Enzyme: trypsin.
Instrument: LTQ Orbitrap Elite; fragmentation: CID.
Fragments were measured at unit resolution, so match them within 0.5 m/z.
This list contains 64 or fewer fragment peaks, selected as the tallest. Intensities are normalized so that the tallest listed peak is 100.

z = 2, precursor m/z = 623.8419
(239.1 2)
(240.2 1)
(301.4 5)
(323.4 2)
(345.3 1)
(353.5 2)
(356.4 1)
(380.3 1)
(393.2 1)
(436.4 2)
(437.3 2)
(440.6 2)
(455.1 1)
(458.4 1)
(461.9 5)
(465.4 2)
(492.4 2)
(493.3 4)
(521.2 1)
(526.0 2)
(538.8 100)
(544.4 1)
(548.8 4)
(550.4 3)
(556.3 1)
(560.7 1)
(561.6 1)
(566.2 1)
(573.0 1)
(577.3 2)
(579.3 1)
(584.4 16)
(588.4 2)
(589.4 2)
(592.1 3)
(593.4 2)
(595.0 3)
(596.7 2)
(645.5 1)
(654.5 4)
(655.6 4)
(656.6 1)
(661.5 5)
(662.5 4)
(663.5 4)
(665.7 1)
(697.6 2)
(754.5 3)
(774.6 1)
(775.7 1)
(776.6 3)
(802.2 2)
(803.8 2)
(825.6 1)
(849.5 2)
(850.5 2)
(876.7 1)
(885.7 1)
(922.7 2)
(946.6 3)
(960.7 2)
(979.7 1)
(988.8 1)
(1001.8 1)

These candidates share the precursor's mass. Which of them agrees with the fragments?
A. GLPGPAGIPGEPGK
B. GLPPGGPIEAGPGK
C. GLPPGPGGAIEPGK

The answer is GLPGPAGIPGEPGK, option A. Matched ions (b and y): 14 for A, 6 for B and 6 for C.

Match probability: 0.99
Fragment assignments: 301.4 = y3, 461.9 = y10(2+), 493.3 = b6, 538.8 = y12(2+), 550.4 = b7, 584.4 = y6, 663.5 = b8, 754.5 = y8, 946.6 = b11